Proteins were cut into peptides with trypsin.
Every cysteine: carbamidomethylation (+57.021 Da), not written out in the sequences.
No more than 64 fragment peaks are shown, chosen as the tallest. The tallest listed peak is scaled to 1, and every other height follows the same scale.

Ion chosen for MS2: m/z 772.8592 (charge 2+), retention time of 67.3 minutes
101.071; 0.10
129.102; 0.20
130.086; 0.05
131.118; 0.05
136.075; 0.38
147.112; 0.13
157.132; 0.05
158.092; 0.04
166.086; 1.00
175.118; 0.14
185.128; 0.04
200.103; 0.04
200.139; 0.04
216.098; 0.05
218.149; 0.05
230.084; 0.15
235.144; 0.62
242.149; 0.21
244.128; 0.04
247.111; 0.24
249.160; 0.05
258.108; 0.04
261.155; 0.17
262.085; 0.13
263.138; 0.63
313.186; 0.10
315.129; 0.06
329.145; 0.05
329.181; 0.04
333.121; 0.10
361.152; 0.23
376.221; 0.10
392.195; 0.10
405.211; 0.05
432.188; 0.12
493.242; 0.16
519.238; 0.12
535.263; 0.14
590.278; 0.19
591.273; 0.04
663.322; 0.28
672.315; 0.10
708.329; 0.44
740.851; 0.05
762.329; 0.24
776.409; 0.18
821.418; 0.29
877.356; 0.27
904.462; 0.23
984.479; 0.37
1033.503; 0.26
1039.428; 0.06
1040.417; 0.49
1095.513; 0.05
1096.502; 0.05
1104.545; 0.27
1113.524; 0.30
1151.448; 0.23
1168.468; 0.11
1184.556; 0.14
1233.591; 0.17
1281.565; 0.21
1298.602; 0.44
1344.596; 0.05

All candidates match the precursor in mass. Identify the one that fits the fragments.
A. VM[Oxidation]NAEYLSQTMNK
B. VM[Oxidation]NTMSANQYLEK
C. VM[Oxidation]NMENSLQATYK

It's A: VM[Oxidation]NAEYLSQTMNK.

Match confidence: very high, 99%
Peak assignments: 101.071 -> imm(Q) | 129.102 -> y1-18 | 130.086 -> y1-17 | 136.075 -> imm(Y) | 147.112 -> y1 | 244.128 -> y2-17 | 247.111 -> b2 | 261.155 -> y2 | 315.129 -> internal-NAE | 329.181 -> internal-LSQ | 333.121 -> internal-M[Oxidation]NA | 361.152 -> b3 | 392.195 -> y3 | 432.188 -> b4 | 493.242 -> y4 | 708.329 -> y6 | 740.851 -> precursor-64(2+) | 821.418 -> y7 | 984.479 -> y8 | 1095.513 -> y9-18 | 1096.502 -> y9-17 | 1113.524 -> y9 | 1184.556 -> y10 | 1281.565 -> y11-17 | 1298.602 -> y11